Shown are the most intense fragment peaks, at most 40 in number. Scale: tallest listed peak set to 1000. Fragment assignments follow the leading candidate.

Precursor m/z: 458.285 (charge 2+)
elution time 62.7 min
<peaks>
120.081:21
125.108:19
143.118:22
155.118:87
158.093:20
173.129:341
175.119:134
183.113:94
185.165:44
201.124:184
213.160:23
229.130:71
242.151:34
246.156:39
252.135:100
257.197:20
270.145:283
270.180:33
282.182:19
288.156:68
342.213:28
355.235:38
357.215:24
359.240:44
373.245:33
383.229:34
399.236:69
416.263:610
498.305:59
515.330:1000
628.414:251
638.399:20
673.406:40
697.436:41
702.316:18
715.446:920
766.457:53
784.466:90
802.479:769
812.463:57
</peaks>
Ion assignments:
  158.093 y1-NH3
  173.129 a2
  175.119 y1
  183.113 b2-H2O
  185.165 internal-IV-CO
  201.124 b2
  213.160 internal-IV
  229.130 y2-NH3
  242.151 internal-GLA
  246.156 y2
  270.145 b3-H2O
  270.180 internal-IVG
  288.156 b3
  342.213 y3-NH3
  357.215 internal-SIVG
  359.240 y3
  383.229 b4-H2O
  399.236 y4-NH3
  416.263 y4
  498.305 y5-NH3
  515.330 y5
  628.414 y6
  697.436 y7-H2O
  715.446 y7
  784.466 y8-H2O
  802.479 y8
Leading candidate: LSSIVGLAR
P(correct): 0.99
Modified residues: none
Elemental formula: C40H74N12O12
Explained intensity: 91%
Bond coverage: 8 of 8
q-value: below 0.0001
Protein match: Succinate--CoA ligase [ADP-forming] subunit beta, mitochondrial (g.31321, A0A1B6FWG5)
Protein positions: 430-438
Residues the ladder does not order: none

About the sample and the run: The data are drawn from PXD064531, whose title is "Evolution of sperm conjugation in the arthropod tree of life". Conditions of this sample: organism: Cuerna striata; material: spermatostyles (pooled from several males); extract: SDS-PAGE gel slice, in-gel tryptic digest; fraction: gel slice 3. Digestion protease: trypsin. Instrument = Orbitrap Fusion Lumos.